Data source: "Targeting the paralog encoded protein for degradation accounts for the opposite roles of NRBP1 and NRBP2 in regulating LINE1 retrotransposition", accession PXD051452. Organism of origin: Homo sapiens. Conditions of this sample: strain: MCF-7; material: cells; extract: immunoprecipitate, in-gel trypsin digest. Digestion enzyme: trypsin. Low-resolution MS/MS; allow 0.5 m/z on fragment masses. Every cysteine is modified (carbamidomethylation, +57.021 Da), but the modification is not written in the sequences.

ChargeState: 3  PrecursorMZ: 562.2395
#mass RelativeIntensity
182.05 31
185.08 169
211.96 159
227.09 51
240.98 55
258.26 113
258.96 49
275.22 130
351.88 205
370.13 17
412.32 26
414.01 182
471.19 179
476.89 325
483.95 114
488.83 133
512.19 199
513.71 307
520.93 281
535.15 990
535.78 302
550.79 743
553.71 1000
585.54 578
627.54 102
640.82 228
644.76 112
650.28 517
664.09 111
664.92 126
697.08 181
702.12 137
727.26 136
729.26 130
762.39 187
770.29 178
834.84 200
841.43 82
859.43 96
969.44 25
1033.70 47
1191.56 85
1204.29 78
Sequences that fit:
1) QEEEEVDKM[Oxidation]M[Oxidation]EQK, probability 99%
Elemental formula: C66H109N17O30S2
Calculated mass: 1683.6968 Da
Precursor error: -0.1 ppm
Matched intensity: 30%
Bonds covered: 7 of 12
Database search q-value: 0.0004
From protein: G protein pathway suppressor 2 (GPS2, Q13227)
Protein's organism: Homo sapiens
Residues the ladder does not order: Q1-E2, K8-E11, Q12-K13
Assignments:
y2	275.22
y6^2+	414.01
y7^2+	471.19
y8^2+	520.93
y9^2+	585.54
y10^2+	650.28
y11^3+	476.89
b7	859.43
b2-17	240.98
b3-17	370.13
b8-18	969.44
b2 or y2-17	258.26
y8-17^2+ or y8-18^2+	512.19